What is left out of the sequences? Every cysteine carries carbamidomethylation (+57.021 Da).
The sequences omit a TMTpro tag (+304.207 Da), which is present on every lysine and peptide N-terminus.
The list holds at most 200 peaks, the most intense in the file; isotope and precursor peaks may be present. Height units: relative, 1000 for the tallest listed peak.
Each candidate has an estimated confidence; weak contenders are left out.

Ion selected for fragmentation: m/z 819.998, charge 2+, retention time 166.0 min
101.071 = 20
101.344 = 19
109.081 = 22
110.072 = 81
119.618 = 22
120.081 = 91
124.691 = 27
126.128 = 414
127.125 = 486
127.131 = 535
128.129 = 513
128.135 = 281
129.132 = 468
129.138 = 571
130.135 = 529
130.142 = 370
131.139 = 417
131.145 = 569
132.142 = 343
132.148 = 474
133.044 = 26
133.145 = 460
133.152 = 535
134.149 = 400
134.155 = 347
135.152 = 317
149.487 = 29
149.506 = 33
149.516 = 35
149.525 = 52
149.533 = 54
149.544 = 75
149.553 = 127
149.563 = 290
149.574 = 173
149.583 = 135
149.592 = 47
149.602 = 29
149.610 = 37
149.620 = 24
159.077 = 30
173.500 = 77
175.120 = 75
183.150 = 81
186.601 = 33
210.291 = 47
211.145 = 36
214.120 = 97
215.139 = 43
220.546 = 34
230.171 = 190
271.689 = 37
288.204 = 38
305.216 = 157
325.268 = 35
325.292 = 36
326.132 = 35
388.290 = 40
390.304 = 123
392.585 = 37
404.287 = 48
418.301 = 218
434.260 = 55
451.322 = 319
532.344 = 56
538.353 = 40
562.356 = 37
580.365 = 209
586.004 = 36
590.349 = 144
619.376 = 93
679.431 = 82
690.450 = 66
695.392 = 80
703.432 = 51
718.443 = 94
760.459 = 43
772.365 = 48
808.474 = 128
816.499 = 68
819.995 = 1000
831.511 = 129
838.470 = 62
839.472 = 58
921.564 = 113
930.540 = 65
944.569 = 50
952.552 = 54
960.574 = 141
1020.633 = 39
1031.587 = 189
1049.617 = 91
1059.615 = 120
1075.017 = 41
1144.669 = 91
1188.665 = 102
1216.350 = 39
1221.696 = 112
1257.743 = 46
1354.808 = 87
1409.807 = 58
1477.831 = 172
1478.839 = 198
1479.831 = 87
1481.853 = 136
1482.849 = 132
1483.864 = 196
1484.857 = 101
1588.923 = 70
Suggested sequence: LNSVLEVEK, high, 99%
Theoretical neutral mass: 1637.9849 Da
Backbone bonds with an ion: 8 of 8
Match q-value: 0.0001
Species: Mus musculus
Neutral mass: 1637.981 Da
Peak labels: 129.138 tag reporter, 131.145 tag reporter, 127.131 tag reporter, 133.152 tag reporter, 130.135 tag reporter, 128.129 tag reporter, 127.125 tag reporter, 132.148 tag reporter, 129.132 tag reporter, 133.145 tag reporter, 131.139 tag reporter, 126.128 tag reporter, 134.149 tag reporter, 130.142 tag reporter, 134.155 tag reporter, 132.142 tag reporter, 451.322 y1, 135.152 tag reporter, 128.135 tag reporter, 418.301 b1, 580.365 y2, 305.216 tag ion, 960.574 b6, 808.474 y4, 390.304 a1, 921.564 y5, 1221.696 y8, 718.443 b4, 619.376 b3, 679.431 y3, 690.450 a4, 532.344 b2, 1020.633 y6, 562.356 y2-H2O
Probably mixed in: LGDLGAIDEK (2+, m/z 819.98): 590.349 b3, 695.392 y3, 703.432 b4, 760.459 b5, 1049.617 y7

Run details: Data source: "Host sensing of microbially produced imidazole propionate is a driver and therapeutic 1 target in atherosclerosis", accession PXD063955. Sample origin: Mus musculus. Cleaved with trypsin. How were the spectra acquired? On Orbitrap Fusion, using HCD.